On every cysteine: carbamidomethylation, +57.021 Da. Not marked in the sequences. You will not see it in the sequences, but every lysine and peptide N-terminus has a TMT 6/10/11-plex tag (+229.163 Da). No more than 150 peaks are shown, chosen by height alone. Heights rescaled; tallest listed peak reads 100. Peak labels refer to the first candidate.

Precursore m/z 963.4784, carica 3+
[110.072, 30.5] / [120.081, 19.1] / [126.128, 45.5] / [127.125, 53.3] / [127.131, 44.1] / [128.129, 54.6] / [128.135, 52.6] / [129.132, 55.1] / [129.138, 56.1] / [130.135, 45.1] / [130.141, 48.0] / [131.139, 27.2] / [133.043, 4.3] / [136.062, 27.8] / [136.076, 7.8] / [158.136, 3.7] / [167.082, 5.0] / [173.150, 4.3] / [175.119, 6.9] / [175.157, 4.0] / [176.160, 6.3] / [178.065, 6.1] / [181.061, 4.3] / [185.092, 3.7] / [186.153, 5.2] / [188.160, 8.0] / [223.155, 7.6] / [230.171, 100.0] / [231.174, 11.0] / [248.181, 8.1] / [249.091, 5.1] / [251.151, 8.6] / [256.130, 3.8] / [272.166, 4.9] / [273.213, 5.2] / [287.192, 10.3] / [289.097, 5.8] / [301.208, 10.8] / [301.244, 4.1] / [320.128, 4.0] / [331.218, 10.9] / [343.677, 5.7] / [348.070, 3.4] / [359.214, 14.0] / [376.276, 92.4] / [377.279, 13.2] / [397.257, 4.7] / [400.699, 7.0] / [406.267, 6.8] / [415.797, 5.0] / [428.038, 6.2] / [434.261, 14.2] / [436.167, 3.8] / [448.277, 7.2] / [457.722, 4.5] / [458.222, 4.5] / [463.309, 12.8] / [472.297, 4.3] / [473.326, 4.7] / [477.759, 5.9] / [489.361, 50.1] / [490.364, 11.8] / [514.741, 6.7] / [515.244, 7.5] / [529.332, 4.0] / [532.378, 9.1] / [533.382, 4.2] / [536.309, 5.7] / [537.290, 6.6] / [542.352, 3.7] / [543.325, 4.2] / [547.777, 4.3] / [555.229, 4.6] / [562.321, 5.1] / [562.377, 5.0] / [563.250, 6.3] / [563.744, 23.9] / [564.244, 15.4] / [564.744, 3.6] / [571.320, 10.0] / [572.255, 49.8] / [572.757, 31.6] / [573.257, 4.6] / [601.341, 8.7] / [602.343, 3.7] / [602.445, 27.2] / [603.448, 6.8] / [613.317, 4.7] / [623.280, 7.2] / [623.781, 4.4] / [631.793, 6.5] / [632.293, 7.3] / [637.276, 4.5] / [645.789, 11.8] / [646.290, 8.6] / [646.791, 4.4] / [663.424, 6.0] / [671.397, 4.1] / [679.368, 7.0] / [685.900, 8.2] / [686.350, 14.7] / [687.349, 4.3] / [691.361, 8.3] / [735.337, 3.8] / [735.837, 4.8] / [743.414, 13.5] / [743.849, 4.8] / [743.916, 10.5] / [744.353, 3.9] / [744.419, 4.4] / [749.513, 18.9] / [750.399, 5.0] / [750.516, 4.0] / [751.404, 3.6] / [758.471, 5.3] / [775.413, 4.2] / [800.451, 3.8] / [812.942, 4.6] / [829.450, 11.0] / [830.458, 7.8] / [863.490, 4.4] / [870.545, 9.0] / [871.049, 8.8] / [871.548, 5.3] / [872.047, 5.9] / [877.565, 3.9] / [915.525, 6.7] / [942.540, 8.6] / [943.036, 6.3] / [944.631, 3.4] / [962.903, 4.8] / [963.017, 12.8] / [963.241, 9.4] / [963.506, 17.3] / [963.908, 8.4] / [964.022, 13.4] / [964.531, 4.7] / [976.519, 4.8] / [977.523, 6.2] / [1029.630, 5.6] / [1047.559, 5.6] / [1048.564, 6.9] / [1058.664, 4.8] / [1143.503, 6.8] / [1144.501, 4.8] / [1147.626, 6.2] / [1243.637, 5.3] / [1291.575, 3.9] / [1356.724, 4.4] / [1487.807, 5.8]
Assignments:
- imm(H), 110.072
- imm(F), 120.081
- tag reporter, 126.128
- tag reporter, 127.125
- tag reporter, 127.131
- tag reporter, 128.129
- tag reporter, 128.135
- tag reporter, 129.132
- tag reporter, 129.138
- tag reporter, 130.135
- tag reporter, 130.141
- tag reporter, 131.139
- imm(C(cam)), 133.043
- intact tag, 230.171
- intact tag+i, 231.174
- int TM(ox), 249.091
- b1, 287.192
- int CQ, 289.097
- int TM(ox)A, 320.128
- b4(2+), 343.677
- y1, 376.276
- y1+i, 377.279
- b5(2+), 400.699
- a2, 406.267
- b2, 434.261
- int CQF, 436.167
- b6(2+), 457.722
- b6(2+)+i, 458.222
- y2, 489.361
- y2+i, 490.364
- b7(2+), 514.741
- b7(2+)+i, 515.244
- a3, 543.325
- b8-H2O(2+), 563.250
- b8-NH3(2+), 563.744
- b8-NH3(2+)+i, 564.244
- b8-NH3(2+)+2i, 564.744
- b3, 571.320
- b8(2+), 572.255
- b8(2+)+i, 572.757
- b8(2+)+2i, 573.257
- y3, 602.445
- y3+i, 603.448
- b9-NH3(2+), 637.276
- b9(2+), 645.789
- b9(2+)+i, 646.290
- b9(2+)+2i, 646.791
- b4, 686.350
- b4+i, 687.349
- b11-H2O(2+), 743.849
- b11-H2O(2+)+i, 744.353
- y4, 749.513
- y4+i, 750.516
- y5, 877.565
- b8, 1143.503
- b8+i, 1144.501
Call: GFHDNNNDFLTM(ox)AECQFIIK
ID confidence: confident
Molecular formula: C122[13C]8H196N30[15N]2O38S2 | Calculated monoisotopic mass: 2887.4039 Da | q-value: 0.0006

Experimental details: In terms of species, the sample is from Mus musculus. Conditions of this sample: strain: C57BL/6 background; material: tibialis anterior muscle; health: mixed: healthy and Duchenne muscular dystrophy models; multiplexed genotypes: wild type, mdx, mdx52 (3 mice each); fraction: IEF fraction 48. The digest was prepared with trypsin. Mass spectrometer Q Exactive, fragmentation HCD.